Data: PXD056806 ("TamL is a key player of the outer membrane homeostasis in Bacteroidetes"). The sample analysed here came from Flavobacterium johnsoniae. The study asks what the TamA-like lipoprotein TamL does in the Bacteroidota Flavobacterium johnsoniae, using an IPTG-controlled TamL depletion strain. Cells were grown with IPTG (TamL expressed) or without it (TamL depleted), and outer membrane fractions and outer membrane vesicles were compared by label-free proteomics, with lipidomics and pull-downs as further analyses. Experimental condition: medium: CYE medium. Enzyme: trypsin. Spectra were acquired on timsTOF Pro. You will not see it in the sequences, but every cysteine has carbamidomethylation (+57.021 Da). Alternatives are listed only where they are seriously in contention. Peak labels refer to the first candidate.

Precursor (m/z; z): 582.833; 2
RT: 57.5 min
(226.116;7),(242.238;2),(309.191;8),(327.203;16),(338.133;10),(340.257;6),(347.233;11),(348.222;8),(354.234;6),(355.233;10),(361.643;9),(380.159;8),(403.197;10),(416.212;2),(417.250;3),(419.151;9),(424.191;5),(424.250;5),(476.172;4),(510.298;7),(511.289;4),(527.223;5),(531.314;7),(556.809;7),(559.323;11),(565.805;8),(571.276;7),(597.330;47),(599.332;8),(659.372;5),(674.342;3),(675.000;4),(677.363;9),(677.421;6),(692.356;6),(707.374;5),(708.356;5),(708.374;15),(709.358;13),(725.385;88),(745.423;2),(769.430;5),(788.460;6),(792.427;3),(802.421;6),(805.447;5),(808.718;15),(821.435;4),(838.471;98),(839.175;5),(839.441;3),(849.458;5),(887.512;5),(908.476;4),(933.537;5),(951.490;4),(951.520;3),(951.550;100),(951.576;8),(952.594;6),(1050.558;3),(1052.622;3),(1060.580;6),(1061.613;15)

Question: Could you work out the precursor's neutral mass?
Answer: It is 1163.651 Da, since (m/z − 1.00728) × 2 gives that value.

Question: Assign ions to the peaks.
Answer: 347.233 y3 +SLK, 510.298 y4 +Y, 597.330 y5 +S, 725.385 y6 +Q, 838.471 y7 +L, 951.550 y8 +L, 327.203 b3 +NVL, 707.374 y6-18, 708.356 y6-17, 821.435 y7-17, 933.537 y8-18, 309.191 b3-18, 355.233 LLQ internal

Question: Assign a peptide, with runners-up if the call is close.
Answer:
- NVLLQSYSLK [0.99]

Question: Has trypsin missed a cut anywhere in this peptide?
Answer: It has none.

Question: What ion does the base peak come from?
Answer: The identity of the m/z 951.550 peak is y8: the last 8 residues (LLQSYSLK), charge 1+.

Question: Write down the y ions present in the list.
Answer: y3, y4, y5, y6, y7 and y8.

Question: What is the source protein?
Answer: Outer membrane protein-like protein (Fjoh_3070, A5FFD1), residues 39 to 48.